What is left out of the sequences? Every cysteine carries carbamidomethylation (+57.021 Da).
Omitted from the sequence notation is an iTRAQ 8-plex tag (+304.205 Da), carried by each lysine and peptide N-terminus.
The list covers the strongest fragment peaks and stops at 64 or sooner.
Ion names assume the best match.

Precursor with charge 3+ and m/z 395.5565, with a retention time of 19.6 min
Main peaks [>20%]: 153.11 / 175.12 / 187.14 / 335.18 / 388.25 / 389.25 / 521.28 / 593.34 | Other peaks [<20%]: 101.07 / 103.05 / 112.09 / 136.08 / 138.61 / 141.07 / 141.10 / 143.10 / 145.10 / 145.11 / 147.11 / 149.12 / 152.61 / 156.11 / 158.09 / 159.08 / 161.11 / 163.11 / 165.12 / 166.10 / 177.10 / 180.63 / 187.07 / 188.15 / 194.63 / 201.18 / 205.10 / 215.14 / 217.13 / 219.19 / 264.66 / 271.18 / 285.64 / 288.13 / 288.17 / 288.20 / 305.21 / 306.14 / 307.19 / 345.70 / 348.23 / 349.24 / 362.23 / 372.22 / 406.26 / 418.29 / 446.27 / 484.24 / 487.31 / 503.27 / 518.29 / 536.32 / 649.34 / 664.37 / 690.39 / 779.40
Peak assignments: y1 +R at 175.12; y2 +L at 288.20; y3 +T at 389.25; y4 +F at 536.32; y5 +G at 593.34; y6 +A at 664.37; y7 +D at 779.40; b1 +T at 406.26; b2 +D at 521.28; b4 +AG at 649.34; y1-NH3 at 158.09; y2-NH3 at 271.18; y3-NH3 at 372.22; y5-H2O 2+ at 288.17; b2-H2O at 503.27; int DA-CO at 159.08; int GF-CO at 177.10; int DA at 187.07; int TL-CO at 187.14; int GF at 205.10; int TL at 215.14; int GFT-H2O at 288.13; int GFT at 306.14; imm(R-NH3) at 112.09
Likeliest peptide: TDAGFTLR - very strong
Mods: only the fixed ones
Molecular formula: C45[13C]7H85N14[15N]O16
Calculated monoisotopic mass: 1183.6504 Da
Intensity explained: 54%
Backbone bonds with an ion: 7 of 7
Precursor neutral mass: 1183.648 Da

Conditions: Digest: trypsin. The instrument used was Q Exactive.